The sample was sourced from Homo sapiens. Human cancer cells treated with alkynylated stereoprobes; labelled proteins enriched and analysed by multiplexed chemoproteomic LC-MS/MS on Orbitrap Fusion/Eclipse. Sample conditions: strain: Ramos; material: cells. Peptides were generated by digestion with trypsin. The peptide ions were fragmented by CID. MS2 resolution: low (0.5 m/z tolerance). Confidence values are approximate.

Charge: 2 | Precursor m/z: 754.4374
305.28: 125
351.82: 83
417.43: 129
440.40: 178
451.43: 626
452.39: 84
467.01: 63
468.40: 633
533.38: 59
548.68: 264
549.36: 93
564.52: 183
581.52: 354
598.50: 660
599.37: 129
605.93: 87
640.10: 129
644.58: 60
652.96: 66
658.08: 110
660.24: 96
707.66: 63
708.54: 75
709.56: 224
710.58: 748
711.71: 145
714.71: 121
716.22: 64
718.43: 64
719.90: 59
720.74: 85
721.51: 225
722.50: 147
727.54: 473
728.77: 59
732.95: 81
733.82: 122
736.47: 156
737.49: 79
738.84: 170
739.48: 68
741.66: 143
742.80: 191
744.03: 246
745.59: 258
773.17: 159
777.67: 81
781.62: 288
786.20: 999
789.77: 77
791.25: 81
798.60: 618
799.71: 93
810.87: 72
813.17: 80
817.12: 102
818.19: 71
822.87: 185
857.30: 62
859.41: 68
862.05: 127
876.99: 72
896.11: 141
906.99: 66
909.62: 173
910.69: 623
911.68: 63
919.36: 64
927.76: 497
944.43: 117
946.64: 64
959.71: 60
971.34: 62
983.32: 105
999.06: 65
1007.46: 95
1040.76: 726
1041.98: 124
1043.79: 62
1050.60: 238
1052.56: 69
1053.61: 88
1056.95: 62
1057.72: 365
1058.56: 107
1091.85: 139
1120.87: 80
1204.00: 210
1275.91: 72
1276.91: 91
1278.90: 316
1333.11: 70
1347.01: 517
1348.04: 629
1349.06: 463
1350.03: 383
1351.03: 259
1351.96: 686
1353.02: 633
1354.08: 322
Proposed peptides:
#1 (tmtpro)-YLEAEFK(tmtpro) [99%]
Chemical formula: C59[13C]14H112N10[15N]4O19
Precursor error: +1.5 ppm
Explained intensity: 40%
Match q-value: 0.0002
Protein's organism: Homo sapiens
Measured neutral mass: 1506.860 Da
Labelled peaks: 440.40 (a1) | 451.43 (y1) | 452.39 (y1+i) | 468.40 (b1) | 581.52 (b2) | 598.50 (y2) | 599.37 (y2+i) | 709.56 (y3-H2O) | 710.58 (b3) | 711.71 (b3+i) | 727.54 (y3) | 745.59 (prec-H2O(2+)) | 781.62 (b4) | 798.60 (y4) | 799.71 (y4+i) | 909.62 (y5-H2O) | 910.69 (b5) | 911.68 (b5+i) | 927.76 (y5) | 1040.76 (y6) | 1057.72 (b6) | 1058.56 (b6+i)